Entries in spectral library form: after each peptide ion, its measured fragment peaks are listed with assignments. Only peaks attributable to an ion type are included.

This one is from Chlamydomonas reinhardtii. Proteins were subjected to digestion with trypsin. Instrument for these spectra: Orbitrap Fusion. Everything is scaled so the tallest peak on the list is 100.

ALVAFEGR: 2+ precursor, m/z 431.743
-----
(120.081, 9) "F immonium"
(143.118, 10) "internal-VA-CO"
(157.134, 65) "a2"
(171.113, 7) "internal-VA"
(175.119, 10) "y1"
(185.129, 37) "b2"
(185.165, 21) "internal-LV-CO"
(213.160, 8) "internal-LV"
(232.140, 21) "y2"
(284.196, 13) "b3"
(361.182, 9) "y3"
(508.251, 41) "y4"
(579.288, 100) "y5"
(678.358, 78) "y6"
(791.441, 7) "y7"
-----
Posterior probability: 99%